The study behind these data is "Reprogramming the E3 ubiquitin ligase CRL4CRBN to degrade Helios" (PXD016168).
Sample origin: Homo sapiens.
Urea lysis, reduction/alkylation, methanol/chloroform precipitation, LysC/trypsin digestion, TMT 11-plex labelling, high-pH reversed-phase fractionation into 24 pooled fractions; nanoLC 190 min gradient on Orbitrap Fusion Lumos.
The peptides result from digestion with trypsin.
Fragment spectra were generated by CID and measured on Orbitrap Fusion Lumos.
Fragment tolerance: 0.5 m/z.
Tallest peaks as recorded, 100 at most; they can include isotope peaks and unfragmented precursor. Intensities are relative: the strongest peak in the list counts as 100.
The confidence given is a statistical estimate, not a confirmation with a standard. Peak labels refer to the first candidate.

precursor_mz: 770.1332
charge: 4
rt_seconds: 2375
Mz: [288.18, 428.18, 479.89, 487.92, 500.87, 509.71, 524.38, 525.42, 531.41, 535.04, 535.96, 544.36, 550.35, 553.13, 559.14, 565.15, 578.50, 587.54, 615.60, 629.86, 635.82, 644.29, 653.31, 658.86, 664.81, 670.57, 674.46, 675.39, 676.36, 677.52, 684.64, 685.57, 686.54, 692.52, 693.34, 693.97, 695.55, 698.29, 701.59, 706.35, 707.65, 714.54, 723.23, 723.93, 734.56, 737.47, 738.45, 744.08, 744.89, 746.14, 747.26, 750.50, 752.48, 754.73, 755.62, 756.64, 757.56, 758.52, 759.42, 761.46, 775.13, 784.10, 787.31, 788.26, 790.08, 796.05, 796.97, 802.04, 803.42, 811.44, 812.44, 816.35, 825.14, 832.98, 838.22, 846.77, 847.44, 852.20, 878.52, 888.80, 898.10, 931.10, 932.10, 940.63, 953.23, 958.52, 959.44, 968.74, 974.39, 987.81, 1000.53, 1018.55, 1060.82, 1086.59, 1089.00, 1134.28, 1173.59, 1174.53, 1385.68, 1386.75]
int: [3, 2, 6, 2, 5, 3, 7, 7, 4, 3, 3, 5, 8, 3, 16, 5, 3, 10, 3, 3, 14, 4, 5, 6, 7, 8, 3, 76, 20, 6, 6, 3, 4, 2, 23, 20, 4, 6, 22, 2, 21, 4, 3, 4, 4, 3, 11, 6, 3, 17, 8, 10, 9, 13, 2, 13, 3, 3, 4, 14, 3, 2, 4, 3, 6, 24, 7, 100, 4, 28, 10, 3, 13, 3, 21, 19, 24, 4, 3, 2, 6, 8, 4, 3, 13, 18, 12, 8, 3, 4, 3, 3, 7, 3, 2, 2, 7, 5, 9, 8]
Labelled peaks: {"288.18": "y2", "524.38": "y4", "653.31": "y5", "811.44": "y7", "958.52": "y8", "1086.59": "y9", "1173.59": "y10", "587.54": "y10^2", "1385.68": "y12", "693.34": "y12^2", "802.04": "y21^3", "675.39": "b5", "953.23": "b16^2", "756.64": "b19^3", "968.74": "b25^3", "635.82": "b16^3 or y11-18^2", "707.65": "b18^3 or y18-18^3", "746.14": "b12^2 or y19^3", "931.10": "b24^3 or y25^3", "676.36": "b5+i", "812.44": "y7+i", "959.44": "y8+i", "1174.53": "y10+i", "1386.75": "y12+i"}
Candidates, best first:
1) (tmt)-GSSVDAPPRPC(cam)HTTPDSQFGTEHVLR | near certain
PTMs: a TMT 6/10/11-plex tag on the N-terminus and carbamidomethylation on C11 | Theoretical neutral mass: 3076.4988 Da | Explained intensity: 48%